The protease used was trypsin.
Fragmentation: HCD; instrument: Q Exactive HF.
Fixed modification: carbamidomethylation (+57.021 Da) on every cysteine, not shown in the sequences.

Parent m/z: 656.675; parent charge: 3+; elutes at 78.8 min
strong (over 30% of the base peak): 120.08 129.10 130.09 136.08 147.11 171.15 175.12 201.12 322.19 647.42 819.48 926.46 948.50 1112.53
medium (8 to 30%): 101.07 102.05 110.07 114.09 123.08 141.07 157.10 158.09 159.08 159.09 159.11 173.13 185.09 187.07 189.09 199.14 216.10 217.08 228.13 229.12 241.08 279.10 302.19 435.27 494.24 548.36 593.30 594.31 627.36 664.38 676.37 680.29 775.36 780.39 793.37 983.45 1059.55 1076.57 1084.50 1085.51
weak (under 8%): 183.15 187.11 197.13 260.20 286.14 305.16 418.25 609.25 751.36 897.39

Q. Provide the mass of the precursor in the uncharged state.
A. (m/z − 1.00728) × 3 = 1967.003 Da.

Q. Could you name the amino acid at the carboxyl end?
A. Residue: arginine (R).

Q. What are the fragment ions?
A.
* 175.12 = y1 +R
* 322.19 = y2 +F
* 435.27 = y3 +L
* 548.36 = y4 +I
* 647.42 = y5 +V
* 819.48 = y7 +GD
* 1076.57 = y9 +QE
* 217.08 = b2 +SE
* 680.29 = b6
* 793.37 = b7 +I
* 158.09 = y1-NH3
* 305.16 = y2-NH3
* 418.25 = y3-NH3
* 1059.55 = y9-NH3
* 775.36 = b7-H2O
* 189.09 = a2
* 159.08 = EG-CO internal
* 187.07 = EG internal
* 228.13 = VQ internal
* 279.10 = DY internal
* 101.07 = Imm-Q
* 102.05 = Imm-E
* 120.08 = Imm-F
* 136.08 = Imm-Y

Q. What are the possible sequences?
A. SEGKDYIVQEGDVILFR
How sure: very high, 99%

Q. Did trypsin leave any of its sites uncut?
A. n = 1; after K4.

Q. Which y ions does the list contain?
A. y1, y2, y3, y4, y5, y7 and y9.